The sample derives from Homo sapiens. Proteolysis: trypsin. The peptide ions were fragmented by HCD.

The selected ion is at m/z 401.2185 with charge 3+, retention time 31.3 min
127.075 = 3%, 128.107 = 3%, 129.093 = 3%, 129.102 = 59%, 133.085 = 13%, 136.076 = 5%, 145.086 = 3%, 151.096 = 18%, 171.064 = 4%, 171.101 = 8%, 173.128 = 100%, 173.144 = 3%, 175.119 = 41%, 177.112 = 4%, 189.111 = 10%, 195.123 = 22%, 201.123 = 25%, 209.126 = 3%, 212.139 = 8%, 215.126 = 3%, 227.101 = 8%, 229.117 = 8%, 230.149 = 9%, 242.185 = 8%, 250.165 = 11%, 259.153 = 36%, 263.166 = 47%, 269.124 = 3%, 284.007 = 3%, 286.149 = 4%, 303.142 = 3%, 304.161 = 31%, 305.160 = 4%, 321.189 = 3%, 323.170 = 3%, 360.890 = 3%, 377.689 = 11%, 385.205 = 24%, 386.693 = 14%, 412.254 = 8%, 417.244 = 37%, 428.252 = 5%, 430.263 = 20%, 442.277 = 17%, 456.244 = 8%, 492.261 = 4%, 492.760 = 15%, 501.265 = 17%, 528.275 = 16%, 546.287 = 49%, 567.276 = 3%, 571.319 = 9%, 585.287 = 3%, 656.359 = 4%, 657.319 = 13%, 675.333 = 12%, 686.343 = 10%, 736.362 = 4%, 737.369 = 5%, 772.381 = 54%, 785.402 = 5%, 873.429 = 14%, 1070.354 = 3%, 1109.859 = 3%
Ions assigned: 175.12 y1 +R | 304.16 y2 +E | 417.24 y3 +I | 209.13 y3²⁺ | 546.29 y4 +E | 675.33 y5 +E | 772.38 y6 +P | 386.69 y6²⁺ | 873.43 y7 +T | 501.27 y8²⁺ +K | 201.12 b2 +SL | 430.26 b4 +KT | 656.36 b6 +PE | 785.40 b7 +E | 286.15 y2-H2O | 528.28 y4-H2O | 657.32 y5-H2O | 377.69 y6-H2O²⁺ | 492.26 y8-H2O²⁺ | 412.25 b4-H2O | 173.13 a2 | 212.14 internal KT-H2O | 227.10 internal PE | 230.15 internal KT | 242.19 internal LK | 456.24 internal KTPE
Putative peptide: SLKTPEEIER (prob. 0.99)
PTMs: none
Calculated mass: 1200.6350 Da
Precursor error: -1.1 ppm
Share of listed intensity explained: 57%
Source protein: Serine/threonine-protein phosphatase 4 regulatory subunit 4 (PPP4R4, Q6NUP7)
Protein positions: 37-46
Organism: Homo sapiens
Neutral mass: 1200.634 Da
Stretches of unproven order: S1-L2